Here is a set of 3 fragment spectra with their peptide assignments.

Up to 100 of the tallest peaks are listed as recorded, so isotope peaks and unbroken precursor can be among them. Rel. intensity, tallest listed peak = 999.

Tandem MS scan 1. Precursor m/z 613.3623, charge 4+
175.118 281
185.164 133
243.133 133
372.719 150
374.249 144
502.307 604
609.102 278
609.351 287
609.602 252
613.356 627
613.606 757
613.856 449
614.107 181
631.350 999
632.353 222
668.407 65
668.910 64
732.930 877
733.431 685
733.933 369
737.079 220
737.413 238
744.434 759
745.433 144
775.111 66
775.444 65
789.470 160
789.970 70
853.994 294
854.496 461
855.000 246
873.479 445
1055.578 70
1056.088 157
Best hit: KLVDTWLRPLLEIEIEQAKR
Confidence in the match: 99%
Observed mass: 2449.420 Da
Assignments:
175.12,y1
243.13,int(LE)
372.72,y6^2
374.25,y3
502.31,y4
609.10,p-NH3^4
609.35,p-NH3^4 13C
609.60,p-NH3^4 13C2
613.36,p^4
613.61,p^4 13C
613.86,p^4 13C2
614.11,p^4 13C3
631.35,y5
632.35,y5 13C
668.41,b11^2
668.91,b11^2 13C
732.93,b12^2
733.43,b12^2 13C
733.93,b12^2 13C2
737.08,y18^3
737.41,y18^3 13C
744.43,y6
745.43,y6 13C
789.47,b13^2
789.97,b13^2 13C
853.99,b14^2
854.50,b14^2 13C
855.00,b14^2 13C2
873.48,y7
1055.58,y17^2
1056.09,y17^2 13C

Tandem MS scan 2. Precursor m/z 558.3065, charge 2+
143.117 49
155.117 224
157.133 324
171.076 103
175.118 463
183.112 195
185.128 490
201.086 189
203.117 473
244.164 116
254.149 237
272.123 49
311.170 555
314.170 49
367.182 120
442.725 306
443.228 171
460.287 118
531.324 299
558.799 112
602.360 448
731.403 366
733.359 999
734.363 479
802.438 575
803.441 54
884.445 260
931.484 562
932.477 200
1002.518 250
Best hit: IAEAEAALTAR
Confidence in the match: 99%
Observed mass: 1114.598 Da
Assignments:
157.13,a2
175.12,y1
185.13,b2
201.09,int(AE)
272.12,int(AEA)
314.17,b3
460.29,y4
531.32,y5
602.36,y6
731.40,y7
802.44,y8
803.44,y8 13C
931.48,y9
1002.52,y10

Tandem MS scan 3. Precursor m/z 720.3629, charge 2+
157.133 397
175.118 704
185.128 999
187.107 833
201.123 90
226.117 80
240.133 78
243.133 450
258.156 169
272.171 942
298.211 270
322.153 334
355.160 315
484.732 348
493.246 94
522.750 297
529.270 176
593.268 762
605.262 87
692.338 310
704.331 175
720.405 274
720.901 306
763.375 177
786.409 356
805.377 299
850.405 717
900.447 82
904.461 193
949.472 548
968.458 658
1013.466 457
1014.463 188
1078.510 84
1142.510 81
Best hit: IALEYSAVGVDM[Oxidation]R
Confidence in the match: 99%
Observed mass: 1438.711 Da
Assignments:
157.13,a2
175.12,y1
185.13,b2
243.13,int(LE)
258.16,y2-CH4SO
298.21,b3
322.15,y2
529.27,y5-CH4SO
593.27,y5
692.34,y6
763.38,y7
786.41,y8-CH4SO
850.41,y8
949.47,y9-CH4SO
1013.47,y9
1014.46,y9 13C
1078.51,y10-CH4SO
1142.51,y10

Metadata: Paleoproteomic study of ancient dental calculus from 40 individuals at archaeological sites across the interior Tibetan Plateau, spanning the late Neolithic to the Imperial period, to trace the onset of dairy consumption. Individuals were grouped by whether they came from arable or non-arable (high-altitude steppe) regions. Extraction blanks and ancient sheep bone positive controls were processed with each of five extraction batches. Calculus demineralized in EDTA, SP3 protocol (GuHCl, TCEP, CAA, magnetic beads), trypsin digestion, C18 StageTip desalting; nanoACQUITY C18 HSS T3 nanoLC, Q Exactive DDA top-12 HCD, positive mode. Sample details: extract: SP3 protein extraction, tryptic peptides. Proteolysis: trypsin. The measurements were made on Q Exactive.